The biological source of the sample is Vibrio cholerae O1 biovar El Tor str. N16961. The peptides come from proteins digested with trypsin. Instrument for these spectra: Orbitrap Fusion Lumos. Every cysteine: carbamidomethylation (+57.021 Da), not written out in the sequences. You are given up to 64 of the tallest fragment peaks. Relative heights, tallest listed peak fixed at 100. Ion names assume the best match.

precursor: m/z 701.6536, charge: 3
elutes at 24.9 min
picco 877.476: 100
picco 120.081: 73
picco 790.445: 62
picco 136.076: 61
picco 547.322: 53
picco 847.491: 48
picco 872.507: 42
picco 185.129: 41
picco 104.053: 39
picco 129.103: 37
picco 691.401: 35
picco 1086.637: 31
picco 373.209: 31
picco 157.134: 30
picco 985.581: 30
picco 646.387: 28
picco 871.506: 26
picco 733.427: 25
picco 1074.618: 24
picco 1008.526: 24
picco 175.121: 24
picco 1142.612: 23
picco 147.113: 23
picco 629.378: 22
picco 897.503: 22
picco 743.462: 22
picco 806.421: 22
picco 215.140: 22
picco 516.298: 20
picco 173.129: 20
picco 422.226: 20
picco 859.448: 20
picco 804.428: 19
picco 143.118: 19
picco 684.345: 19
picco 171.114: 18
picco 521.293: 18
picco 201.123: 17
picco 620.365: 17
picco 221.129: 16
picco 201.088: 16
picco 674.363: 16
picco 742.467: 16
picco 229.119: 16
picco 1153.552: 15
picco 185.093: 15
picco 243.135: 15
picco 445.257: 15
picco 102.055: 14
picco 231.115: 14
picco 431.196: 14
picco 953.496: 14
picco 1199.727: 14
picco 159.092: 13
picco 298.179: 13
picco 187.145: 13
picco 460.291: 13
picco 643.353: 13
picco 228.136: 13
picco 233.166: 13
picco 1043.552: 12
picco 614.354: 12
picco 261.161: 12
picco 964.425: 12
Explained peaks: y(9) (877.476), y(8) (790.445), y(5) (547.322), b(2) (185.129), imm. M (104.053), int(SAIT) (373.209), a(2) (157.134), y(6) (646.387), y(7) (733.427), y(10) (1008.526), y(1) (175.121), imm. E (102.055), int(AEMV) (431.196), y(4) (460.291), b(9) (964.425)
Candidates, best first: {"IAAEMVDSM[Oxidation]MMSGSVSAITR": "low, 40%", "IAAEM[Oxidation]VDSMMMSGSVSAITR": "very low, 30%", "IAAEMVDSMM[Oxidation]MSGSVSAITR": "very low, 20%"}
The site of the modification is ambiguous.
Precursor neutral mass: 2101.939 Da